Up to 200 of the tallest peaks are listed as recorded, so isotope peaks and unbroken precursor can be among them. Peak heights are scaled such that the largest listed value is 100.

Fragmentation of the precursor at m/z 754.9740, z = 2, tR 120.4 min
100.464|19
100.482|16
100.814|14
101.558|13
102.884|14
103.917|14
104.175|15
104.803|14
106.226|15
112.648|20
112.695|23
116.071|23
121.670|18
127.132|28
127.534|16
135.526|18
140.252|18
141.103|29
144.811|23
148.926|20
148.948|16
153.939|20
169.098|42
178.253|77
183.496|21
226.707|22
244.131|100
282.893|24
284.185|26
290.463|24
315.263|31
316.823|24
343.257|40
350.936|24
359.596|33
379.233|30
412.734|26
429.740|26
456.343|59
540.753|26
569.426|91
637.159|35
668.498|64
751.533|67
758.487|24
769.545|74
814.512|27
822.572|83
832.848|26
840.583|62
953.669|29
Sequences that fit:
  [TMT6plex]-LILVTAINPTPAG	99%
Elemental formula: C67[13C]4H122N15[15N]O19; Intensity explained: 49%; Cleavages seen: 8 of 12; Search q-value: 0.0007
Peaks accounted for: 127.132 tag reporter, 141.103 int(PA-CO), 169.098 int(PA), 244.131 y3, 315.263 a1, 343.257 b1, 456.343 b2, 569.426 b3, 668.498 b4, 751.533 b5-H2O, 769.545 b5, 822.572 b6-H2O, 840.583 b6, 953.669 b7

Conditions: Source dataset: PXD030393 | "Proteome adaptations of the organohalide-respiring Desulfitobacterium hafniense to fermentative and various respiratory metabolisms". This one is from Desulfitobacterium hafniense DCB-2. Experimental condition: strain: DCB-2; material: cells; extract: OFF-Gel peptide fraction; fraction: 06. Protease for the digest: trypsin. Fragmentation: HCD; instrument: Orbitrap Fusion Lumos.